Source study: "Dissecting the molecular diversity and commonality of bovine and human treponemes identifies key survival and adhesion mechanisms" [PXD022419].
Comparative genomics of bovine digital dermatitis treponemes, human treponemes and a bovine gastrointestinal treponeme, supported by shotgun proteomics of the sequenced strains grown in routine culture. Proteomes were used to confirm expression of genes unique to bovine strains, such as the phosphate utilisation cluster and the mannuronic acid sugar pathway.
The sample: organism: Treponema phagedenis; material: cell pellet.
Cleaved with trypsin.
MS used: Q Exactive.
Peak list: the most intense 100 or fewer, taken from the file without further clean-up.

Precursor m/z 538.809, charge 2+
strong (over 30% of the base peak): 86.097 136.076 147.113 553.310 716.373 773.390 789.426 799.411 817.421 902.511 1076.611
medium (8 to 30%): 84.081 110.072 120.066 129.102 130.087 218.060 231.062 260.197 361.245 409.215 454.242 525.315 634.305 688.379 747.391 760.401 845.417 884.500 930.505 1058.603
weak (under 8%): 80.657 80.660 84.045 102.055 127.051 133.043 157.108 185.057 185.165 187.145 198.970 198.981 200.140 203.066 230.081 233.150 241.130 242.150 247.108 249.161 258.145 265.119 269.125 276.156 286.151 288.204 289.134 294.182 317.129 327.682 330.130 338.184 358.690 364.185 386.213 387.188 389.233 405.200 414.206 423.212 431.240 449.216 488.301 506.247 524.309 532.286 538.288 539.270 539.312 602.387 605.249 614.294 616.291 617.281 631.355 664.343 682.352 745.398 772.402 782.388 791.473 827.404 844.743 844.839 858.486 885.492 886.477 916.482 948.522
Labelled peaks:
147.113 → y1 +K
260.197 → y2 +I
361.245 → y3 +T
524.309 → y4 +Y
791.473 → y7 +PAV
286.151 → b2 +RE
454.242 → b4 +PA
553.310 → b5 +V
716.373 → b6 +Y
358.690 → b6++
817.421 → b7 +T
409.215 → b7++
930.505 → b8 +I
129.102 → y1-H2O
130.087 → y1-NH3
269.125 → b2-NH3
799.411 → b7-H2O
525.315 → a5
688.379 → a6
789.426 → a7
902.511 → a8
1076.611 → prec
247.108 → int YT-H2O
265.119 → int YT
364.185 → int VYT
84.045 → imm(E-H2O)
84.081 → imm(K-NH3)
86.097 → imm(L/I)
102.055 → imm(E)
136.076 → imm(Y)
Likeliest peptide: REPAVYTIK
Conf.: very strong
Other contenders: none found
Modified residues: none | Molecular formula: C49H81N13O14 | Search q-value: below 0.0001 | Residues the ladder does not order: R1-E2, P3-A4
Probably co-isolated: DDVIQTEEK/2 at m/z 538.76, with b2 231.062, y2 276.156, b3 330.130, y3 405.200, y4 506.247, y5 634.305, y6 747.391